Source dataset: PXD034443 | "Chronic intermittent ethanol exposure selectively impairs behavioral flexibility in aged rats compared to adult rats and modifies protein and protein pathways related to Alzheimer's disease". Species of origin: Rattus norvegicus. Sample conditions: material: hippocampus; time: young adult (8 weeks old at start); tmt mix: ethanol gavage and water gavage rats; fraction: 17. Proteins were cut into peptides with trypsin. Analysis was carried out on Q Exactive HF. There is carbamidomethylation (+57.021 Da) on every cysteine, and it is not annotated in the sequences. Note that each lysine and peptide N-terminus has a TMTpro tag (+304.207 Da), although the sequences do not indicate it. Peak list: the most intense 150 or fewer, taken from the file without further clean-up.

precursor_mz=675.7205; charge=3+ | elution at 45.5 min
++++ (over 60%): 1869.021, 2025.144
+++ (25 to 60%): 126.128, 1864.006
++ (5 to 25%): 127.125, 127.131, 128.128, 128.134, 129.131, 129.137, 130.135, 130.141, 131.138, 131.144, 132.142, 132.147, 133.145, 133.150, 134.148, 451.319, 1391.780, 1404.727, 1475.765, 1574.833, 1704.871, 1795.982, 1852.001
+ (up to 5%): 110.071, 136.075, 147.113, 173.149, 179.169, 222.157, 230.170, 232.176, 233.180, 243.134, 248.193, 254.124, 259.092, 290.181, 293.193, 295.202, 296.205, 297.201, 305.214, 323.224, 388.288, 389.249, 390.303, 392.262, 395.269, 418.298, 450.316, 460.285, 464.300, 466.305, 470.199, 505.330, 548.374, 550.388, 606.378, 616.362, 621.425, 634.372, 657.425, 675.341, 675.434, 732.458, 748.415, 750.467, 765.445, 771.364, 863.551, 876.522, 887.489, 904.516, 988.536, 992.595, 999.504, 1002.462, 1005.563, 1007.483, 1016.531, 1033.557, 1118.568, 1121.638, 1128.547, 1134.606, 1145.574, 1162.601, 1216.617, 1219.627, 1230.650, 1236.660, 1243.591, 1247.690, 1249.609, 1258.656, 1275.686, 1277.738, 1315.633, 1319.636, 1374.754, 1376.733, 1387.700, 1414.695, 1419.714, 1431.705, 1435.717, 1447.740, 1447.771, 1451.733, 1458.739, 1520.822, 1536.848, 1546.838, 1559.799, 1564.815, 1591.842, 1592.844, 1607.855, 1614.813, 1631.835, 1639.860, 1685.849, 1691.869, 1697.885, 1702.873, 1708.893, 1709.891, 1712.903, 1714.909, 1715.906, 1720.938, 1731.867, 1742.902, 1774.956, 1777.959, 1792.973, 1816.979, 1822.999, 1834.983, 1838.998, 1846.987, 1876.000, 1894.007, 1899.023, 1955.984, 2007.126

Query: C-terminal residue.
Residue: lysine (K).

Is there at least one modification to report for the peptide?
No, there is none to report.

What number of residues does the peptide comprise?
Length: 12 residues.

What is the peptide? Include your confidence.
ISENREEIEAVK
Confidence: near certain

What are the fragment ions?
2025.144 (parent), 126.128 (tag reporter), 133.145 (tag reporter), 127.125 (tag reporter), 129.131 (tag reporter), 130.135 (tag reporter), 131.138 (tag reporter), 128.134 (tag reporter), 130.141 (tag reporter), 127.131 (tag reporter), 132.147 (tag reporter), 131.144 (tag reporter), 133.150 (tag reporter), 134.148 (tag reporter), 132.142 (tag reporter), 128.128 (tag reporter), 129.137 (tag reporter), 1404.727 (b9), 1475.765 (b10), 451.319 (y1), 1574.833 (b11), 1391.780 (y9), 1162.601 (b7), 621.425 (y3), 418.298 (b1), 634.372 (b3), 750.467 (y4), 1607.855 (y11), 550.388 (y2), 1145.574 (b7-17), 305.214 (tag ion), 1016.531 (b6-17), 1546.838 (a11), 863.551 (y5), 1134.606 (a7), 1376.733 (a9), 904.516 (b5), 1275.686 (b8), 1387.700 (b9-17), 390.303 (a1), 887.489 (b5-17), 505.330 (b2), 1033.557 (b6), 1374.754 (y9-17), 748.415 (b4), 1121.638 (y7), 992.595 (y6), 1447.771 (a10), 1005.563 (a6), 732.458 (y4-18), 606.378 (a3), 1247.690 (a8), 1258.656 (b8-17), 1520.822 (y10), 1277.738 (y8), 876.522 (a5), 616.362 (b3-18), 1458.739 (b10-17)

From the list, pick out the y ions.
y1, y2, y3, y4, y5, y6, y7, y8, y9, y10 and y11.

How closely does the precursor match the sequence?
From the calculated m/z, 675.7206, an error of -0.1 ppm follows.

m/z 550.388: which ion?
At m/z 550.388 the ion is y2, which denotes the last 2 residues (VK), charge 1+.